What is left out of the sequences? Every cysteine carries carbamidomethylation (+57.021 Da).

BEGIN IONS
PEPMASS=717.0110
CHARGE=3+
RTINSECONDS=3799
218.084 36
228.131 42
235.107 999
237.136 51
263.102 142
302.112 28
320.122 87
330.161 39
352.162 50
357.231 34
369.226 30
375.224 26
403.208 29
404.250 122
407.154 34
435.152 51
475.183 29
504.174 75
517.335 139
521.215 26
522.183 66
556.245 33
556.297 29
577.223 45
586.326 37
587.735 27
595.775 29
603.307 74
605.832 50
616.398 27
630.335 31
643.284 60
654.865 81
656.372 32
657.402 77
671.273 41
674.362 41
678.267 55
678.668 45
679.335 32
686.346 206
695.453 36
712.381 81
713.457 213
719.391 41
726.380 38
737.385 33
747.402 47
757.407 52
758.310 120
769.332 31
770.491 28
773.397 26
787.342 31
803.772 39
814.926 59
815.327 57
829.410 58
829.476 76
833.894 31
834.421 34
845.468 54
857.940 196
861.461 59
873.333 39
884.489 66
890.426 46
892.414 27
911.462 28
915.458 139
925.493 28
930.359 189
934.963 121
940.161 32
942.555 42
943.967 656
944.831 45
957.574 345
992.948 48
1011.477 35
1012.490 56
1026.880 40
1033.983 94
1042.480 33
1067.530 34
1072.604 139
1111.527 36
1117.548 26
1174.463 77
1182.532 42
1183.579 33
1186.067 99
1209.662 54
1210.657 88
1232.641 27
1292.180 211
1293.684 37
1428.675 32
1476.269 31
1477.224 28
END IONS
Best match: DFGDSGFDVHDPFPVLGVTK
P(correct): 99%
PTMs: none
Formula: C99H141N23O31
Calculated monoisotopic mass: 2148.0164 Da
Intensity explained: 54%
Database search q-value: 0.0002
Peak identities:
235.107: a2
237.136: VH internal
263.102: b2
302.112: b3-18
320.122: b3
352.162: DVH internal
357.231: y7^2
404.250: y4
407.154: a4
435.152: b4
504.174: b5-18
517.335: y5
522.183: b5
616.398: y6
654.865: y12^2
678.668: y19^3
695.453: y7-18
712.381: y13^2
713.457: y7
758.310: b14-18^2
857.940: y16^2
915.458: y17^2
934.963: y18-18^2
943.967: y18^2
957.574: y9
992.948: b19-18^2
1072.604: y10
1209.662: y11

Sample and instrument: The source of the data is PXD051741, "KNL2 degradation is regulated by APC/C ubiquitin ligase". Source organism: Arabidopsis thaliana. The sample: extract: IgG bead affinity purification, in-gel tryptic digest. The peptides come from proteins digested with trypsin. For these measurements the instrument was maXis.